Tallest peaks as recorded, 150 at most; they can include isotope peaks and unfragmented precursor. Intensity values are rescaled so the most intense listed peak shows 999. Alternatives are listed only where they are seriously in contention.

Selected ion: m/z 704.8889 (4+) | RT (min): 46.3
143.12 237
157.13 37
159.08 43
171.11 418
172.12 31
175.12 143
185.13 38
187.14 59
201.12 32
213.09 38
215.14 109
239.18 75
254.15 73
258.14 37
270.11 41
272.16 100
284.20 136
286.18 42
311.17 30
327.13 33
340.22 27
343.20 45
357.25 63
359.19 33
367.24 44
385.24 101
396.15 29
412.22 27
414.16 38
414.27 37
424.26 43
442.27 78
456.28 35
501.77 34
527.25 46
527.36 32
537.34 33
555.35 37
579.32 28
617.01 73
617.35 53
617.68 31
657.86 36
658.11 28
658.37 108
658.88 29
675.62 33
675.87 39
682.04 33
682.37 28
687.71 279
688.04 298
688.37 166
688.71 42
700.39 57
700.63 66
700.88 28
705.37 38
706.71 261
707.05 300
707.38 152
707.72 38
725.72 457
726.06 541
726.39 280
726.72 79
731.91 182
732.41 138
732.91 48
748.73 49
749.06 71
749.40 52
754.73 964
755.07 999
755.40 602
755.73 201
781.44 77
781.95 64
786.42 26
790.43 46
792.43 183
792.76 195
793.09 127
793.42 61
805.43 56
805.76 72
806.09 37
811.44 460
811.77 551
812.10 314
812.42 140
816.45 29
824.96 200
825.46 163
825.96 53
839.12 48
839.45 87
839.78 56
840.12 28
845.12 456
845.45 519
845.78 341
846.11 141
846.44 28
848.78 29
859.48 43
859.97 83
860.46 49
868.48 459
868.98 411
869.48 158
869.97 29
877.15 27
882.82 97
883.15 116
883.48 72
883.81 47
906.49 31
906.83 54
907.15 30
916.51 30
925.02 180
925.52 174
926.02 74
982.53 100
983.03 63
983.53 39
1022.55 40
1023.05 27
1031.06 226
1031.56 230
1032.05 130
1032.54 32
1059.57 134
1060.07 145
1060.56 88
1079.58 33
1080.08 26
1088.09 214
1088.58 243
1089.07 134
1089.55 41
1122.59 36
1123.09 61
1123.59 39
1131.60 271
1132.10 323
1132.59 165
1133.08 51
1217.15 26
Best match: VALTGLSGGPDLSSVFSLLGREETVRR
Probability correct: 0.99
Close rivals: none in contention
Mods: none
Chemical formula: C122H206N36O40
Monoisotopic mass: 2815.5192 Da
Share of listed intensity explained: 90%
Backbone bonds with an ion: 18 of 26
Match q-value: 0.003
Species: Akkermansia muciniphila
Neutral mass: 2815.526 Da
Residues whose order the peaks leave open: S17-L19, G20-R26
Fragment ions: 143.12 = a2, 157.13 = internal AL-CO, 159.08 = internal TG, 171.11 = b2, 172.12 = b2 13C, 175.12 = y1, 185.13 = internal AL, 187.14 = internal LT-CO, 201.12 = internal LS, 213.09 = internal PD, 215.14 = internal LT, 254.15 = internal LTG-H2O, 258.14 = internal GLS, 270.11 = internal GPD, 272.16 = internal LTG, 284.20 = b3, 286.18 = internal ALT, 327.13 = internal GGPD, 343.20 = internal ALTG, 357.25 = a4, 359.19 = internal TGLS, 367.24 = b4-H2O, 385.24 = b4, 414.27 = a5, 424.26 = b5-H2O, 442.27 = b5, 501.77 = y8++, 527.36 = a6, 537.34 = b6-H2O, 555.35 = b6, 579.32 = y15+++, 617.01 = y16+++, 617.35 = y16+++ 13C, 617.68 = y16+++ 13C2, 658.37 = y11++, 658.88 = y11++ 13C, 687.71 = y18+++, 688.04 = y18+++ 13C, 688.37 = y18+++ 13C2, 688.71 = y18+++ 13C3, 700.39 = parent-H2O++++, 700.63 = parent-NH3++++, 700.88 = parent-NH3++++ 13C, 706.71 = y19+++, 707.05 = y19+++ 13C, 707.38 = y19+++ 13C2, 707.72 = y19+++ 13C3, 725.72 = y20+++, 726.06 = y20+++ 13C, 726.39 = y20+++ 13C2, 726.72 = y20+++ 13C3, 731.91 = y12++, 732.41 = y12++ 13C, 732.91 = y12++ 13C2, 754.73 = y21+++, 755.07 = y21+++ 13C, 755.40 = y21+++ 13C2, 755.73 = y21+++ 13C3, 781.44 = y13++, 781.95 = y13++ 13C, 792.43 = y22+++, 792.76 = y22+++ 13C, 793.09 = y22+++ 13C2, 793.42 = y22+++ 13C3, 811.44 = y23+++, 811.77 = y23+++ 13C, 812.10 = y23+++ 13C2, 812.42 = y23+++ 13C3, 816.45 = y14-NH3++, 824.96 = y14++, 825.46 = y14++ 13C, 845.12 = y24+++, 845.45 = y24+++ 13C, 845.78 = y24+++ 13C2, 846.11 = y24+++ 13C3, 859.48 = y15-H2O++, 859.97 = y15-NH3++, 860.46 = y15-NH3++ 13C, 868.48 = y15++, 868.98 = y15++ 13C, 869.48 = y15++ 13C2, 882.82 = y25+++, 883.15 = y25+++ 13C, 883.48 = y25+++ 13C2, 883.81 = y25+++ 13C3, 906.49 = y26+++, 906.83 = y26+++ 13C, 916.51 = y16-NH3++, 925.02 = y16++, 925.52 = y16++ 13C, 926.02 = y16++ 13C2, 982.53 = y17++, 983.03 = y17++ 13C, 983.53 = y17++ 13C2, 1022.55 = y18-NH3++, 1023.05 = y18-NH3++ 13C, 1031.06 = y18++, 1031.56 = y18++ 13C, 1032.05 = y18++ 13C2, 1059.57 = y19++, 1060.07 = y19++ 13C, 1088.09 = y20++, 1088.58 = y20++ 13C, 1122.59 = y21-H2O++, 1123.09 = y21-NH3++, 1123.59 = y21-NH3++ 13C, 1131.60 = y21++, 1132.10 = y21++ 13C

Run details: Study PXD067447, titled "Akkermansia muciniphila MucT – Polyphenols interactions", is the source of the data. Species: Akkermansia muciniphila ATCC BAA-835. Sample details: strain: MucT (ATCC BAA-835); material: cells; medium: basal medium; treatment: vehicle control; time: 21 h. Digest: trypsin. MS/MS on Orbitrap Exploris 480, fragmentation by HCD.